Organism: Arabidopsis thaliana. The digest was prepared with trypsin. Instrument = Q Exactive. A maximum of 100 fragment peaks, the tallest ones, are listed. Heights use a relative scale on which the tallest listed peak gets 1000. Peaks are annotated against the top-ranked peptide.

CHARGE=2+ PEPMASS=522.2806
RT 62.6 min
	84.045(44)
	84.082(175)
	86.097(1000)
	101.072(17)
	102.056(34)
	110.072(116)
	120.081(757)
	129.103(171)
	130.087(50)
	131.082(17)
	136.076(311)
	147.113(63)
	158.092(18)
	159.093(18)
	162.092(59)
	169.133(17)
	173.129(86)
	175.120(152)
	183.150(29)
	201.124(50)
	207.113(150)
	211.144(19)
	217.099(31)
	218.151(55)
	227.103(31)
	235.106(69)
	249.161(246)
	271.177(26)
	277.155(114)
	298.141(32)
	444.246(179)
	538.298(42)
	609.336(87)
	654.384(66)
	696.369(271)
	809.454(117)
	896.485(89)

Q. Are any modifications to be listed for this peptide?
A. No modifications to list.

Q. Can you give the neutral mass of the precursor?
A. A neutral mass of 1042.547 Da follows from (m/z − 1.00728) × 2.

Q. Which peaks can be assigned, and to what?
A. 175.120 = y1 +R, 538.298 = y4 +SYL, 609.336 = y5 +A, 696.369 = y6 +S, 809.454 = y7 +L, 896.485 = y8 +S, 235.106 = b2 +FS, 158.092 = y1-NH3, 271.177 = y2-NH3, 217.099 = b2-H2O, 207.113 = a2, 173.129 = internal SL-CO, 201.124 = internal SL, 249.161 = internal YL-CO, 277.155 = internal YL, 86.097 = L/I immonium, 120.081 = F immonium, 136.076 = Y immonium

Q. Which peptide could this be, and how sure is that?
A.
  FSLSASYLR	confident

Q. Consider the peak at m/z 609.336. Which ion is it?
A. It is y5 at m/z 609.336: the last 5 residues (ASYLR), charge 1+.

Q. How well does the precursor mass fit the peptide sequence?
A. Error +1.8 ppm vs. calculated m/z 522.2796.

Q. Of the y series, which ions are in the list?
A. y1, y4, y5, y6, y7 and y8.

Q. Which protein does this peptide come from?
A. Transducin family protein / WD-40 repeat family protein (At2g46560, F4IJ68), residues 1585 to 1593; it is shared, with other genes numbering 5.